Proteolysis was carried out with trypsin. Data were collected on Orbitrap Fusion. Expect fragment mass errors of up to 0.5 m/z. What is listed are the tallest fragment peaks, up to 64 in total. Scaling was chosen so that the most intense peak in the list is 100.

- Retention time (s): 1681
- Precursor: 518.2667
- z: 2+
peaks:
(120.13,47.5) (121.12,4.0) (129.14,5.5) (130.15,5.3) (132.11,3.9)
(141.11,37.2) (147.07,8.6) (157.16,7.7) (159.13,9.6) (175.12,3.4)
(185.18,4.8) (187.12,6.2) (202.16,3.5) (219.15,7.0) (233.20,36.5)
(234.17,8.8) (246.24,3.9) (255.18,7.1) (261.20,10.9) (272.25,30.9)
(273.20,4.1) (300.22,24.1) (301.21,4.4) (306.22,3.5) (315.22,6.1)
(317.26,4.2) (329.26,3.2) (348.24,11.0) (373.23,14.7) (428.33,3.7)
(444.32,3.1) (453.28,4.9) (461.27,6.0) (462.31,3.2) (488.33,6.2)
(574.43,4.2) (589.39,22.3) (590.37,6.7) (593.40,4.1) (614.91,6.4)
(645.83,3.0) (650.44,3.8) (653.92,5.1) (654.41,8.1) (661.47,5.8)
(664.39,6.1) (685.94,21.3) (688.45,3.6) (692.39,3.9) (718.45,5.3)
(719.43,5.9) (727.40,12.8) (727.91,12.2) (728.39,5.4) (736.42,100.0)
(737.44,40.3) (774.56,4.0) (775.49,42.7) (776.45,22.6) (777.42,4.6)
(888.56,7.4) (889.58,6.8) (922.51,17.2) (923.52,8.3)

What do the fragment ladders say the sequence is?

In neutral form, the 2+ precursor at m/z 518.2667 has a mass of 1034.519 Da.

y ladder as read from the C-terminus, with water plus a proton (19.018) as the base:
y1 175.12: +156.10 = R
y3 373.23: +198.11 = a gap (could be P + T, or V + V, in either order)
y4 488.33: +115.10 = D
y5 589.39: +101.06 = T
y6 736.42: +147.03 = F
y7 922.51: +186.09 = W
Remaining mass between the last y ion and MH+: 113.02 = L/I

Combined: LWFTD(198.11 Da)R. These steps give only the mass of each gap. L is written for L/I.

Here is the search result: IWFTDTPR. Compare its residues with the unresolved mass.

198.11 = TP (calculated 198.100)
The peptide's calculated mass is 1034.519 Da.

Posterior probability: 0.99
Ions assigned:
120.13 F immonium
157.16 y1-H2O
159.13 W immonium
175.12 y1
255.18 y2-NH3
272.25 y2 or a2
300.22 b2
373.23 y3
488.33 y4
589.39 y5
590.37 y5 M+1
718.45 y6-H2O
719.43 y6-NH3
736.42 y6
737.44 y6 M+1
922.51 y7
923.52 y7 M+1